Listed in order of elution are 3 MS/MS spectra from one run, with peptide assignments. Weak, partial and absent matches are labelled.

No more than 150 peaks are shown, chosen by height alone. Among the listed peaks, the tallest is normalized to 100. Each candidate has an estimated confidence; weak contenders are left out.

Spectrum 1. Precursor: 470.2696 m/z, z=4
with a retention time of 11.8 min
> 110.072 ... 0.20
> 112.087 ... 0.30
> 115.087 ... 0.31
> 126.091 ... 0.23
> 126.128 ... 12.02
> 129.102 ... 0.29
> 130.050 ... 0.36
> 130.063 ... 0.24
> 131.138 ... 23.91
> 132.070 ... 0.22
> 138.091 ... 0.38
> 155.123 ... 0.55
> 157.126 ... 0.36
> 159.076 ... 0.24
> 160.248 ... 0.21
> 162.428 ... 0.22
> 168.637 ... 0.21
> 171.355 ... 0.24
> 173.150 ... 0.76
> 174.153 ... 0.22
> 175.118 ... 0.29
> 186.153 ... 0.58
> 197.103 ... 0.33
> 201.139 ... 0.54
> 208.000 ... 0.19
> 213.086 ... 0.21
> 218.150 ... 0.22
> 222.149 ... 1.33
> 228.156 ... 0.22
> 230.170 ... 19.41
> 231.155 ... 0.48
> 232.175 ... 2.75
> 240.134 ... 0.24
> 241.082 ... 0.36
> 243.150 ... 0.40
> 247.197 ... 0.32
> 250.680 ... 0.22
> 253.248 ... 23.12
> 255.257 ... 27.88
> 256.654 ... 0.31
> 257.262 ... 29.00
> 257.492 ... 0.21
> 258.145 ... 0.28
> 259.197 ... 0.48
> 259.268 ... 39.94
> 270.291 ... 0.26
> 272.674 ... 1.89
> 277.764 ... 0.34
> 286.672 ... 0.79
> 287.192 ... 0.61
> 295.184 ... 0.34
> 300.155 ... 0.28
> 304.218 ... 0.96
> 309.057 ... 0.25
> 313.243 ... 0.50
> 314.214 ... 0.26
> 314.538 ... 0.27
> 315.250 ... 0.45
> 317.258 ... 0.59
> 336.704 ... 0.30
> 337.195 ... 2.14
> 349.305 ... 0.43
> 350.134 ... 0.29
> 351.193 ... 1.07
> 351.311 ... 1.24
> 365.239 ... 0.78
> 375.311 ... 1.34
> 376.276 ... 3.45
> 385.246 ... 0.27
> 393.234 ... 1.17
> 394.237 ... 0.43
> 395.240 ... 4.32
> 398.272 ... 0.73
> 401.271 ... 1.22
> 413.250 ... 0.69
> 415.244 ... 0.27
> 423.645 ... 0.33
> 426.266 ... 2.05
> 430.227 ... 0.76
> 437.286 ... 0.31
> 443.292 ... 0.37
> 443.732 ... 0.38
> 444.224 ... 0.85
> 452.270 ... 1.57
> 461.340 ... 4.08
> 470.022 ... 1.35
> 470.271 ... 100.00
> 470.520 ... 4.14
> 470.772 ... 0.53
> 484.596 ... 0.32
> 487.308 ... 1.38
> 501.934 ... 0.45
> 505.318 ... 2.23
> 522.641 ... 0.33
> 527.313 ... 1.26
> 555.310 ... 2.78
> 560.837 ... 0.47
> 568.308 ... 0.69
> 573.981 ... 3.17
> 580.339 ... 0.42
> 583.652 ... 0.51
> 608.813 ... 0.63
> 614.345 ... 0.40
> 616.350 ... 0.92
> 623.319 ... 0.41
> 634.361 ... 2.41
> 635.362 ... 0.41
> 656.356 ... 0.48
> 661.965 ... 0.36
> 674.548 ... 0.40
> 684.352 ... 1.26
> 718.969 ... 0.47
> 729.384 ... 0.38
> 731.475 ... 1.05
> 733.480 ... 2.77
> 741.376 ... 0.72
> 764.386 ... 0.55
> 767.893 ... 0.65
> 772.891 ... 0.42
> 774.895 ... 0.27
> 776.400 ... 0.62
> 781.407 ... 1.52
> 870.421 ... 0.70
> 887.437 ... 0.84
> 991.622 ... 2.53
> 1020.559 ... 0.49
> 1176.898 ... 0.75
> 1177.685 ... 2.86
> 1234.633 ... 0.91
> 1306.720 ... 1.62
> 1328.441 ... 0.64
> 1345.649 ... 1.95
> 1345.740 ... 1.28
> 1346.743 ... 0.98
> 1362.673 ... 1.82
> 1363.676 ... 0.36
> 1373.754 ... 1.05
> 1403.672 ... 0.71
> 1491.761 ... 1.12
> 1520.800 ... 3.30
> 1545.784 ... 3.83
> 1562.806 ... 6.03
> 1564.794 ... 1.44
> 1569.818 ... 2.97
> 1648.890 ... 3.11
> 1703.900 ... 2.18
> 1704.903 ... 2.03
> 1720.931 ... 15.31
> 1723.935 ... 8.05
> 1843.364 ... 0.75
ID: (tmt)-GRQ(deam)EGEK(tmt)EEK(tmt) (0.90)
Monoisotopic mass: 1877.0463 Da
Error: +1.6 ppm
Bond coverage: 9 of 9
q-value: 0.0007
Marked peaks: 112.087 is imm(R-NH3), 126.128 is reporter ion, 131.138 is reporter ion, 222.149 is b2²⁺, 230.170 is tag ion, 259.197 is a1, 286.672 is b3²⁺, 287.192 is b1, 351.193 is b4²⁺, 376.276 is y1, 393.234 is y6³⁺, 426.266 is b2-NH3, 443.292 is b2, 444.224 is b6²⁺, 470.271 is precursor⁴⁺, 470.520 is precursor⁴⁺+i, 470.772 is precursor⁴⁺+2i, 487.308 is y2-H2O, 505.318 is y2, 555.310 is b3-NH3, 560.837 is y5²⁺, 580.339 is y6-H2O²⁺, 614.345 is b7-NH3²⁺, 616.350 is y3-H2O, 634.361 is y3, 635.362 is y3+i, 684.352 is b4-NH3, 741.376 is b5-NH3, 870.421 is b6-NH3, 887.437 is b6, 991.622 is y4, 1177.685 is y6, 1306.720 is y7, 1345.740 is a8, 1346.743 is a8+i, 1373.754 is b8

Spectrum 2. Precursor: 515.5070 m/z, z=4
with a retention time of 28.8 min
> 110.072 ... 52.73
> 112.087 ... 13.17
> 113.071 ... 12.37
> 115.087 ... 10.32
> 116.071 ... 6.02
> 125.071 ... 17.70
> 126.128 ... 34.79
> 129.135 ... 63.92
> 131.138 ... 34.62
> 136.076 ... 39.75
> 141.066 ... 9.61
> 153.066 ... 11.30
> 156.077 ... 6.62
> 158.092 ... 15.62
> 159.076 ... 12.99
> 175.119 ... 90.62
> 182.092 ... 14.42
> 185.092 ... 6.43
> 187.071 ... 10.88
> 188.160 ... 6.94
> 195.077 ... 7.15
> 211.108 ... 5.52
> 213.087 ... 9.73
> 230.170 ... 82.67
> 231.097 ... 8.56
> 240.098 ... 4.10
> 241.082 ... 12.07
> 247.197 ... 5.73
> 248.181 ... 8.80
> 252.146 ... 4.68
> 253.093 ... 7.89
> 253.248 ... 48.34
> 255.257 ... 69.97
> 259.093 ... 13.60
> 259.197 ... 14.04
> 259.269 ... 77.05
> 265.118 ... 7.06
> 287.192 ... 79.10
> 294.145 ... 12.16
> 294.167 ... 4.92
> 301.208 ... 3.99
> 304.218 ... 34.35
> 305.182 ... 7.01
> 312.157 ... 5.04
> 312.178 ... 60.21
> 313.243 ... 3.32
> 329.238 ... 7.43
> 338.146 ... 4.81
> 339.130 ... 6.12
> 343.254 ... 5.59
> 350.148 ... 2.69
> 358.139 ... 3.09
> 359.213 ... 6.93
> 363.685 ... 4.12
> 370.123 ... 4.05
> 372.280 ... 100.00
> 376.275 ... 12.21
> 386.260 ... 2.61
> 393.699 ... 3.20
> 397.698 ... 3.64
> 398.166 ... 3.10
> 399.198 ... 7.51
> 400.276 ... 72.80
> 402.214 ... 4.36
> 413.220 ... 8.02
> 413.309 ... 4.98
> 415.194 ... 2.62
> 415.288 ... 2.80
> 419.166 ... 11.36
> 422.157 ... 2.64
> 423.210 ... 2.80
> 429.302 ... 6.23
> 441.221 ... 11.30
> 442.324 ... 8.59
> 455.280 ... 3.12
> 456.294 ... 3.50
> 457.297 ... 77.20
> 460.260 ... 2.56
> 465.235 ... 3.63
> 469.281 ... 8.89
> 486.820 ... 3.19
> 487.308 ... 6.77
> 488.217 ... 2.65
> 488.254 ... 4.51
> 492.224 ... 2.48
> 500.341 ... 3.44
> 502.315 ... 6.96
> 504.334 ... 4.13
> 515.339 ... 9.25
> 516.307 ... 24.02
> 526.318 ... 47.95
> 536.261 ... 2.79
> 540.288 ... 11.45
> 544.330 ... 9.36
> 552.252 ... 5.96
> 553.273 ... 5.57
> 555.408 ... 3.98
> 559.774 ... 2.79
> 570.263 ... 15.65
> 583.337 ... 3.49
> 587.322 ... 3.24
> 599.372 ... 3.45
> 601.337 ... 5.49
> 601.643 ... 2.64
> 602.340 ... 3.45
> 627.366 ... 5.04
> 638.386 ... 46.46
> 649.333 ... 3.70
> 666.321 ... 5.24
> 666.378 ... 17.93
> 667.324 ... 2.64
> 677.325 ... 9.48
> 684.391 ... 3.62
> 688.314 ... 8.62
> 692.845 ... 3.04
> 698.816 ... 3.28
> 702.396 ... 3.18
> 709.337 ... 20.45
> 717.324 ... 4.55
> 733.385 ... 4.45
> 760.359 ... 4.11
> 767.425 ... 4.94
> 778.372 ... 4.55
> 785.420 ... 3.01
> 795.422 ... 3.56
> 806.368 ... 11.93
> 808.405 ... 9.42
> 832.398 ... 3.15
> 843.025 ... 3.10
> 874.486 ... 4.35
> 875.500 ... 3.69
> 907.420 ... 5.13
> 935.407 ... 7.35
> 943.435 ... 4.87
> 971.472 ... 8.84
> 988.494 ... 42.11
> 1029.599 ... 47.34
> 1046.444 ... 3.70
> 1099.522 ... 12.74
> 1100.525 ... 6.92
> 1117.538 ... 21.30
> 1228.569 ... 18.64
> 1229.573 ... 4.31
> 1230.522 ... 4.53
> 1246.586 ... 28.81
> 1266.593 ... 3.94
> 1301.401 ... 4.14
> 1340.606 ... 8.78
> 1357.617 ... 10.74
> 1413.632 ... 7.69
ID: (tmt)-GIGST(-h2o)GEEEYVREEHR (0.75); or (tmt)-GIGS(-h2o)TGEEEYVREEHR (0.15); or something else (0.10)
The doubt is over which residue is modified.
Protein match: Dehydrin (KIW84_011009, A0A9D4YMF5)
Marked peaks for the first candidate: 110.072 is imm(H), 112.087 is imm(R-NH3), 113.071 is internal-T(-h2o)G-CO, 126.128 is reporter ion, 129.135 is reporter ion, 131.138 is reporter ion, 136.076 is imm(Y), 141.066 is internal-T(-h2o)G, 158.092 is y1-NH3, 159.076 is internal-GE-CO, 175.119 is y1, 187.071 is internal-GE, 230.170 is tag ion, 231.097 is internal-EE-CO, 241.082 is internal-EE-H2O, 259.093 is internal-EE, 259.197 is a1, 287.192 is b1, 294.167 is y2-H2O, 312.178 is y2, 363.685 is y5²⁺, 372.280 is a2, 400.276 is b2, 413.220 is y6²⁺, 415.194 is internal-REE, 422.157 is internal-EEY, 423.210 is y3-H2O, 429.302 is a3, 441.221 is y3, 457.297 is b3, 526.318 is b4-H2O, 544.330 is b4, 552.252 is y4-H2O, 570.263 is y4, 599.372 is a5, 627.366 is b5, 666.378 is b6-H2O, 684.391 is b6, 688.314 is y10²⁺, 709.337 is y5-NH3, 795.422 is b7-H2O, 808.405 is y6-NH3, 971.472 is y7-NH3, 988.494 is y7, 1099.522 is y8-H2O, 1100.525 is y8-H2O+i, 1117.538 is y8, 1228.569 is y9-H2O, 1229.573 is y9-H2O+i, 1246.586 is y9, 1357.617 is y10-H2O

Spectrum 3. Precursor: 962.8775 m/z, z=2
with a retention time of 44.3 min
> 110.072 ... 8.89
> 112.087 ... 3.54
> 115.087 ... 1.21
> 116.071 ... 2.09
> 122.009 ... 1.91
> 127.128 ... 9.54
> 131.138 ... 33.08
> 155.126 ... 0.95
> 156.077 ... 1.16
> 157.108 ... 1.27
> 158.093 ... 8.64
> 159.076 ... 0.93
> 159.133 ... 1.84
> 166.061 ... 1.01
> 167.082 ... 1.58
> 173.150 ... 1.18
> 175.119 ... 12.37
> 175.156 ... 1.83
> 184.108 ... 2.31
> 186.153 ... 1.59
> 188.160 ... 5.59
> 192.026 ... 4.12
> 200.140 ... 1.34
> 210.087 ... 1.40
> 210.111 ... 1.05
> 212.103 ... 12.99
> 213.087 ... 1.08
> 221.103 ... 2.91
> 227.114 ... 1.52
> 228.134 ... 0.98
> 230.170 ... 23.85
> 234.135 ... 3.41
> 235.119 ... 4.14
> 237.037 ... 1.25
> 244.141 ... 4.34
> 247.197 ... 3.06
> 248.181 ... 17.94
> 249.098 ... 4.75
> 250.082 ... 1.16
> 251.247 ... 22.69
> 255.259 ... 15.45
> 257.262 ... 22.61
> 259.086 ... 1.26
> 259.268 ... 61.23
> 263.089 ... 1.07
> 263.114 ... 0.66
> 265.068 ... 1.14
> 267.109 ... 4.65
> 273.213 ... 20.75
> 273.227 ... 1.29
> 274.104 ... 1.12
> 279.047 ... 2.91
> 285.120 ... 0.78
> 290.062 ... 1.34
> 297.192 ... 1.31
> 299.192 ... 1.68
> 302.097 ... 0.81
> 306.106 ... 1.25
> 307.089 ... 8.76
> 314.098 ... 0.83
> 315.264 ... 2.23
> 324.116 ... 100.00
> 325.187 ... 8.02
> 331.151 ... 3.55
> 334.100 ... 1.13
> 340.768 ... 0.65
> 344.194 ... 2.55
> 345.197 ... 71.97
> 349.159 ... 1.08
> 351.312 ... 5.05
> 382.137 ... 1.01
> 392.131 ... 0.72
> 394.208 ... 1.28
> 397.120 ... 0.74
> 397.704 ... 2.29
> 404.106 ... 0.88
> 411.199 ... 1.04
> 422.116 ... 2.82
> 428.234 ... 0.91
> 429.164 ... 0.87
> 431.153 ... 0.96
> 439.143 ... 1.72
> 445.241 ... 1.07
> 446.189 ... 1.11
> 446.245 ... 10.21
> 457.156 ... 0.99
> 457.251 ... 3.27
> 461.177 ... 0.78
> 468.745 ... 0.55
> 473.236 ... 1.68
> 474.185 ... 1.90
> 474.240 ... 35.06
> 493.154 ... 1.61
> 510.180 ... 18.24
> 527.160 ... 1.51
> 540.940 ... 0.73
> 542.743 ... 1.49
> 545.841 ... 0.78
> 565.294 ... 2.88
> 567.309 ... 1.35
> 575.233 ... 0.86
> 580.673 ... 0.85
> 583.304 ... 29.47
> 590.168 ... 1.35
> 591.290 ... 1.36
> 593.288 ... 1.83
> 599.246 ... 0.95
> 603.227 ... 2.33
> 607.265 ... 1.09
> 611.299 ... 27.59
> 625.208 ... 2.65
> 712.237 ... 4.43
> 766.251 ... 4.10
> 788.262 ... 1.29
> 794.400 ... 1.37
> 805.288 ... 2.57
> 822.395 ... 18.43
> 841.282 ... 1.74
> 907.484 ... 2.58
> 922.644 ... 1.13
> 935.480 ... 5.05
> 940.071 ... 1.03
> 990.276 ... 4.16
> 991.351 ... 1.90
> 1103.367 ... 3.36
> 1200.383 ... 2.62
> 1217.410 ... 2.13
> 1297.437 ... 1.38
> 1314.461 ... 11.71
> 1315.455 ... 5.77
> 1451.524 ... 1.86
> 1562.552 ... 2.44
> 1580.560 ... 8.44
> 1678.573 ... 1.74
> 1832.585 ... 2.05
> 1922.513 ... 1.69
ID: [+229.1629]-DEHPNLC[+45.9877]ESDADC[+45.9877]R (0.90)
Marked peaks: 110.072 is imm(H), 112.087 is imm(R-NH3), 127.128 is reporter ion, 131.138 is reporter ion, 157.108 is y1-H2O, 158.093 is y1-NH3, 175.119 is y1, 184.108 is internal-PN-CO, 200.140 is internal-NL-CO, 212.103 is internal-PN, 228.134 is internal-NL, 230.170 is tag ion, 235.119 is internal-HP, 249.098 is internal-EH-H2O, 263.089 is internal-LC[+45.9877], 267.109 is internal-EH, 274.104 is internal-SDA, 279.047 is internal-C[+45.9877]E, 302.097 is internal-DAD, 306.106 is y2-H2O, 307.089 is y2-NH3, 324.116 is y2, 325.187 is internal-PNL, 345.197 is b1, 349.159 is internal-HPN, 392.131 is internal-LC[+45.9877]E, 422.116 is y3-NH3, 439.143 is y3, 446.245 is a2, 474.185 is internal-PNLC[+45.9877], 474.240 is b2, 493.154 is y4-NH3, 510.180 is y4, 542.743 is b7²⁺, 583.304 is a3, 593.288 is b3-H2O, 603.227 is internal-PNLC[+45.9877]E, 607.265 is b8²⁺, 611.299 is b3, 625.208 is y5, 712.237 is y6, 794.400 is a5, 822.395 is b5, 841.282 is y7, 907.484 is a6, 935.480 is b6, 990.276 is y8, 1103.367 is y9, 1200.383 is y10-NH3, 1217.410 is y10, 1297.437 is y11-NH3, 1314.461 is y11, 1315.455 is y11+i, 1451.524 is y12, 1562.552 is y13-H2O, 1580.560 is y13

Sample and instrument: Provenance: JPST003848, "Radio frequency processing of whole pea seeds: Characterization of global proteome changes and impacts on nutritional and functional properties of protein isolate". organism=Lathyrus oleraceus subsp. oleraceus. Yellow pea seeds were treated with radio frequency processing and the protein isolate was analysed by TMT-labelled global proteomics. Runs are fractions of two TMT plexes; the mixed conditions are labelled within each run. Recorded for this sample: material: seed protein isolate. Digest: trypsin. Acquisition instrument: Q Exactive.